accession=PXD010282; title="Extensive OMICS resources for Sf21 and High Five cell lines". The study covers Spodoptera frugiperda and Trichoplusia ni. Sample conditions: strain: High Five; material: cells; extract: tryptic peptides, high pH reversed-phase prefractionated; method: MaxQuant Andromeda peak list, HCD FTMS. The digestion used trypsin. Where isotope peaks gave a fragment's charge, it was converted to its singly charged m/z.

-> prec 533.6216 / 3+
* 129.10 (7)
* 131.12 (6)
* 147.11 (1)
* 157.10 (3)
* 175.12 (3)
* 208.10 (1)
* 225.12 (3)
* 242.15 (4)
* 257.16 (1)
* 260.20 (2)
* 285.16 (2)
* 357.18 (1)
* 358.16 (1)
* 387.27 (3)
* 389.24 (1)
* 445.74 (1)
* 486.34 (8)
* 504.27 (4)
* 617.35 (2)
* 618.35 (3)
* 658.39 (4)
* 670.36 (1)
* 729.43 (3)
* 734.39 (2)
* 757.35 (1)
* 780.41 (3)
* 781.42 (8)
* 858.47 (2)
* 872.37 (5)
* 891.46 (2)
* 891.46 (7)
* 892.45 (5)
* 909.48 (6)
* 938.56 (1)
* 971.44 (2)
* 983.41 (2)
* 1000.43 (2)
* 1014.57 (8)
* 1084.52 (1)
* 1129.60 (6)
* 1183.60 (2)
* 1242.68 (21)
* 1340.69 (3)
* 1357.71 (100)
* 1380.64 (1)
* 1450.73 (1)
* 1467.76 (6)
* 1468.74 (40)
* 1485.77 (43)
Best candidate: LQDIDREAGDVLVR, probability 0.99
Formula: C67H115N21O24; Mass error: +0.4 ppm; Backbone bonds with an ion: 11 of 13; Neutral mass: 1597.843 Da; Residues whose order the peaks leave open: G9-D10, L12-V13
Explained peaks: 175.12 y1, 225.12 b2-NH3, 242.15 b2, 257.16 y2-NH3, 357.18 b3, 387.27 y3, 486.34 y4, 658.39 y6, 670.36 y12-H2O++, 729.43 y7, 734.39 y13-H2O++, 858.47 y8, 1014.57 y9, 1129.60 y10, 1242.68 y11, 1340.69 y12-NH3, 1357.71 y12, 1467.76 y13-H2O, 1468.74 y13-NH3, 1485.77 y13